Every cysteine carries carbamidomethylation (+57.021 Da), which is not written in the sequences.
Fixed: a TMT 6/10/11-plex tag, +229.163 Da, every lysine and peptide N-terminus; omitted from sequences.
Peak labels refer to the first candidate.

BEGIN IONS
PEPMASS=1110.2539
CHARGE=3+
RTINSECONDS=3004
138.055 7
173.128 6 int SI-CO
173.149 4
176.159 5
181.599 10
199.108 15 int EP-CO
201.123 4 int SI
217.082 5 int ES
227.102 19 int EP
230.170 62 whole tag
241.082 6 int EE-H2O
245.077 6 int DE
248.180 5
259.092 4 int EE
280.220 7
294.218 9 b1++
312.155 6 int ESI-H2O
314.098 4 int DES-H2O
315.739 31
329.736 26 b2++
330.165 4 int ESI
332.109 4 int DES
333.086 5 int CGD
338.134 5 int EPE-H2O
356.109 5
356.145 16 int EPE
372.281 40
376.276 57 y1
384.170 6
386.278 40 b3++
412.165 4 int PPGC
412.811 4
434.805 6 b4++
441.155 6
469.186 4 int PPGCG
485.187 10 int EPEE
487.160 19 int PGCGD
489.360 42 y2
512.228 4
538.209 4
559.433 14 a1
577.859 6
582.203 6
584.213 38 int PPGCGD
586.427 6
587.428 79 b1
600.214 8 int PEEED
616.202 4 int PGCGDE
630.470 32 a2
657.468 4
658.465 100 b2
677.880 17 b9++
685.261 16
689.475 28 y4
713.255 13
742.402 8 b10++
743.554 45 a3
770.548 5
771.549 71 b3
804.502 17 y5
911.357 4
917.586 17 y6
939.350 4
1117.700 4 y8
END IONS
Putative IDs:
* KAIPPGCGDEPEEEDESILDTVIK, probability 99%
Chemical formula: C136[13C]12H241N30[15N]3O50S; Theoretical neutral mass: 3327.7364 Da; Error: +1.0 ppm; Matched intensity: 81%; Source protein: Complexin-1 (Cplx1, P63041); Location: 99-122; Organism: Rattus norvegicus

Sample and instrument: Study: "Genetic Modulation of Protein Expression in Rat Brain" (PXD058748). Sampled organism(s): Rattus norvegicus. Experimental condition: material: whole brain. The digest was prepared with trypsin. Fragmentation was carried out by HCD, with Orbitrap Fusion as the instrument.